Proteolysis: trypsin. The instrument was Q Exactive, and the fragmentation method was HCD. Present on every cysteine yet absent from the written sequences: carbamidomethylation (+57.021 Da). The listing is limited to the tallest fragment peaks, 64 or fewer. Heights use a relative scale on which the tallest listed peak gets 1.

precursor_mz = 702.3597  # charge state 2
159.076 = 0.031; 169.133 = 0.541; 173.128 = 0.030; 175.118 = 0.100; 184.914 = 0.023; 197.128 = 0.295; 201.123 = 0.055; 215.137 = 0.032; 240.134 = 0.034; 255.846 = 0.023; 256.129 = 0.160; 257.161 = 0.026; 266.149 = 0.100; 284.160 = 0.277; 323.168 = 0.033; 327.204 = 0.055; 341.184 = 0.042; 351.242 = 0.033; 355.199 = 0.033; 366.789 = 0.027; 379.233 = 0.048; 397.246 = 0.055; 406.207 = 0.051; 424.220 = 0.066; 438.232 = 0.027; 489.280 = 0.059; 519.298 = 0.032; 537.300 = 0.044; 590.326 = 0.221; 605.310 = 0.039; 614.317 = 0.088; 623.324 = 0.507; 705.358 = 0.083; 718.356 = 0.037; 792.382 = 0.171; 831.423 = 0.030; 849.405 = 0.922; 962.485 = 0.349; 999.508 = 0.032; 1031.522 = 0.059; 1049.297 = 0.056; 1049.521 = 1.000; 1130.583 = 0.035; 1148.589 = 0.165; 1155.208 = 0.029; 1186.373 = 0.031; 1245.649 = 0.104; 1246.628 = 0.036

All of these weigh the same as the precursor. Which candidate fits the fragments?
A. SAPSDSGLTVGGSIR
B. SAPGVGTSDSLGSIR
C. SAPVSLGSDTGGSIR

SAPVSLGSDTGGSIR, listed as C. b and y ions matched: 7 for A, 6 for B and 14 for C.

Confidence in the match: confident
Peak annotations:
175.118,y1
489.280,y5
590.326,y6
705.358,y7
792.382,y8
849.405,y9
962.485,y10
1049.521,y11
1148.589,y12
1245.649,y13
623.324,y13²⁺
159.076,b2
256.129,b3
355.199,b4
1031.522,y11-H2O
1130.583,y12-H2O
614.317,y13-H2O²⁺
424.220,b5-H2O
537.300,b6-H2O
327.204,a4
169.133,int(PV-CO)
173.128,int(SL-CO)
197.128,int(PV)
201.123,int(SL)
266.149,int(PVS-H2O)
284.160,int(PVS)
397.246,int(PVSL)